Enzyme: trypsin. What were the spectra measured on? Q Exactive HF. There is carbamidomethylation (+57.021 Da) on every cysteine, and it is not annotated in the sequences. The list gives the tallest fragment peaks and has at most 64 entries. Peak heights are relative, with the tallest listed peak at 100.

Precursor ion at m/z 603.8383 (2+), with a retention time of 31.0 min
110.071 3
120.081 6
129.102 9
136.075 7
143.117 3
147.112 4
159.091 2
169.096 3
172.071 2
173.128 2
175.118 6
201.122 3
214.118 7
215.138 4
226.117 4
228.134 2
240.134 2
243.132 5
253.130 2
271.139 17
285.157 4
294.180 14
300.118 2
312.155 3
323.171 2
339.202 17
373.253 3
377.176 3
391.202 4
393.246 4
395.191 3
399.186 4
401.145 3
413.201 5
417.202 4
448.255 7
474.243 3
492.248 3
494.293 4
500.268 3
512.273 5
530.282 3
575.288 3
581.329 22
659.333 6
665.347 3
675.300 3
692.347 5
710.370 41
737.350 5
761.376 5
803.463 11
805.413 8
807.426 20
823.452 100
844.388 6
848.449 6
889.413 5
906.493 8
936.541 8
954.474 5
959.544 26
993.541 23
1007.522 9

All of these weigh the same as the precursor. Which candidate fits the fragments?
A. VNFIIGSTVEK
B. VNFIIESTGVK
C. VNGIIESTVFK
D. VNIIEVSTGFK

C, VNGIIESTVFK.

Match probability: 99%
Fragment ions: imm. F = 120.081; y1-H2O = 129.102; y1 = 147.112; internal-NG = 172.071; internal-TV-CO = 173.128; internal-TV = 201.122; b2 = 214.118; internal-IE-CO = 215.138; internal-IE = 243.132; b3-H2O = 253.130; b3 = 271.139; internal-NGI = 285.157; y2 = 294.180; y3 = 393.246; y4 = 494.293; y5 = 581.329; y6 = 710.370; y7 = 823.452; y8 = 936.541